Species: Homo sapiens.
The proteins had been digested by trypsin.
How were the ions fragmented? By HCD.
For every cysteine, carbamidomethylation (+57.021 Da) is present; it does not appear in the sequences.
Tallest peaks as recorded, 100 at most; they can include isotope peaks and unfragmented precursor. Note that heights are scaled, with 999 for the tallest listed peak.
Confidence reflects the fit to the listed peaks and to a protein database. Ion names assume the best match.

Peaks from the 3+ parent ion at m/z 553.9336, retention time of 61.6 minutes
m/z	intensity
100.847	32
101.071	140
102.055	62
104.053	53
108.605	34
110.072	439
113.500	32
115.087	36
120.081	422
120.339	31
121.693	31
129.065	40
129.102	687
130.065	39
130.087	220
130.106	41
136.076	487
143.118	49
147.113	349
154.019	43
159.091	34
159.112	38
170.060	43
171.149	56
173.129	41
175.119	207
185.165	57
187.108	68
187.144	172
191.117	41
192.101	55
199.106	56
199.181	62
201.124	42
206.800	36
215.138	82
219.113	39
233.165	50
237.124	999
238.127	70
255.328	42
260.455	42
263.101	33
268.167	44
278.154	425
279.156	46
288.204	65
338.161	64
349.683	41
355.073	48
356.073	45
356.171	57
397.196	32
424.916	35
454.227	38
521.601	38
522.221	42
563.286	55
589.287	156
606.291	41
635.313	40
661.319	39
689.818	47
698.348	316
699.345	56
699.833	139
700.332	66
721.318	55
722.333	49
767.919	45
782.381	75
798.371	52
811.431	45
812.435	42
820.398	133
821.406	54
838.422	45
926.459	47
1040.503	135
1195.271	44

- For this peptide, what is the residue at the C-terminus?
  Lysine, i.e. K.

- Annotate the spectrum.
  m/z 237.124: a2
m/z 129.102: y1-H2O
m/z 136.076: immonium Y
m/z 110.072: immonium H
m/z 278.154: y2
m/z 120.081: immonium F
m/z 147.113: y1
m/z 698.348: y11++
m/z 130.087: y1-NH3
m/z 589.287: y9++
m/z 1040.503: y8
m/z 238.127: a2 M+1
m/z 102.055: immonium E
m/z 356.171: int AFH
m/z 104.053: immonium M
m/z 798.371: y6
m/z 926.459: y7
m/z 689.818: y11-NH3++
m/z 279.156: y2 M+1
m/z 522.221: y4
m/z 130.106: y1-H2O M+1
m/z 191.117: int AF-CO
m/z 635.313: y5
m/z 219.113: int AF

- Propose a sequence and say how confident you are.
  TYAFHNKYLEDMK 0.99